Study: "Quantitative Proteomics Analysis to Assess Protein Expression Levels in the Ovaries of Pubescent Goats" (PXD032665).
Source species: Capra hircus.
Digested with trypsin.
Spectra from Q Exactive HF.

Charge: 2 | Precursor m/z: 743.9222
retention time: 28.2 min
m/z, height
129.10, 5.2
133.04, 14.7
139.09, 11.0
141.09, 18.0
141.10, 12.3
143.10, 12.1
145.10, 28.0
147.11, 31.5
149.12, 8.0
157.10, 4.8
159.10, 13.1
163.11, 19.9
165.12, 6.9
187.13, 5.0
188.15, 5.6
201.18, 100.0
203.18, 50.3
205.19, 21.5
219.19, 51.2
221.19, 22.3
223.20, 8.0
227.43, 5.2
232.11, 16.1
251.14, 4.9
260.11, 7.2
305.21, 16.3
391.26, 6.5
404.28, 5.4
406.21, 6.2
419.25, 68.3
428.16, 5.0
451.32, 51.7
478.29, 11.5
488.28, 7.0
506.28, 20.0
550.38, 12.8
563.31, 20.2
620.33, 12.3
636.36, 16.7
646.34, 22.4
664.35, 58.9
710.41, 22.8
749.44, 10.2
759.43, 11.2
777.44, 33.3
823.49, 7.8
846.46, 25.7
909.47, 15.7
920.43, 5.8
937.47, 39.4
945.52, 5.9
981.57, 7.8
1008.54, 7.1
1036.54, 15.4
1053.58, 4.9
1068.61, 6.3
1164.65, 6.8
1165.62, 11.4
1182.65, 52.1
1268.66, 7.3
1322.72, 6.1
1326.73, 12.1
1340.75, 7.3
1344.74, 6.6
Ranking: {"(+304.21)-NSGTIC(+57.02)VK(+304.21)": "secure, 99%"}
Intensity explained: 43%
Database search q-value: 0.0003
Measured neutral mass: 1485.830 Da
Fragment annotation: 133.04 is imm(C(cam)) | 391.26 is a1 | 419.25 is b1 | 451.32 is y1 | 478.29 is a2 | 488.28 is b2-H2O | 506.28 is b2 | 550.38 is y2 | 563.31 is b3 | 636.36 is a4 | 646.34 is b4-H2O | 664.35 is b4 | 710.41 is y3 | 749.44 is a5 | 759.43 is b5-H2O | 777.44 is b5 | 823.49 is y4 | 909.47 is a6 | 920.43 is b6-NH3 | 937.47 is b6 | 981.57 is y6 | 1008.54 is a7 | 1036.54 is b7 | 1068.61 is y7